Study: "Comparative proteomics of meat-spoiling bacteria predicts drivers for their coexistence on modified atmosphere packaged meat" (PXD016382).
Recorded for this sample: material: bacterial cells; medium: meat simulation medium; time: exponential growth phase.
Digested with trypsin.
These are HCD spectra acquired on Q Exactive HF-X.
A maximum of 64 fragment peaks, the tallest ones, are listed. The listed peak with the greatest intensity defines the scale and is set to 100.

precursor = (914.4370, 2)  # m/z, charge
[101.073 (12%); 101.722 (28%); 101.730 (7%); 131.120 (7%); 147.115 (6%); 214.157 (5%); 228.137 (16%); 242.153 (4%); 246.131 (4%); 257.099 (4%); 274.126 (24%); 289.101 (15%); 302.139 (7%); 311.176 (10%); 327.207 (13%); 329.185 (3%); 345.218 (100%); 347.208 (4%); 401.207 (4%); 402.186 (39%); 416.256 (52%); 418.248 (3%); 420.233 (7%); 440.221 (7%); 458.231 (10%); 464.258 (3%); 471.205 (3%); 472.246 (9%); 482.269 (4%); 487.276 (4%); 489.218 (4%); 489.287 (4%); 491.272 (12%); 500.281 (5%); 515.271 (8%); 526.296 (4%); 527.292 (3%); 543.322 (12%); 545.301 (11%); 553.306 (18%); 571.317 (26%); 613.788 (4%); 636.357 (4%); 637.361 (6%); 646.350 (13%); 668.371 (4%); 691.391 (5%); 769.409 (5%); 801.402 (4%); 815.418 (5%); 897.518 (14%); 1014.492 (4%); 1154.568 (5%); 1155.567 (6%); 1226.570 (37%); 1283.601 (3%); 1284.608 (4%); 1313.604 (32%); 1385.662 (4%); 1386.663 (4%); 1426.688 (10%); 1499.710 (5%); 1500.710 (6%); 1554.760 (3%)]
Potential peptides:
1. IC[Carbamidomethyl]QISPDC[Carbamidomethyl]YSIAC[Carbamidomethyl]LK (almost certain)
PTMs: carbamidomethylation on C2, carbamidomethylation on C8 and carbamidomethylation on C13
Chemical formula: C77H126N20O25S3
Monoisotopic mass: 1826.8365 Da
Precursor error: +12.5 ppm
Matched intensity: 32%
Bond coverage: 9 of 14
Observed mass: 1826.859 Da
Peak labels: {"402.186": "b3", "1226.570": "y10", "1313.604": "y11", "274.126": "b2", "491.272": "y4", "101.073": "immonium Q", "311.176": "QIS-H2O internal", "1426.688": "y12", "515.271": "b4", "420.233": "y3", "147.115": "y1", "691.391": "y6", "487.276": "a4", "246.131": "a2", "489.218": "C[Carbamidomethyl]QIS internal", "1014.492": "y8", "613.788": "y10^2", "329.185": "QIS internal", "1554.760": "y13"}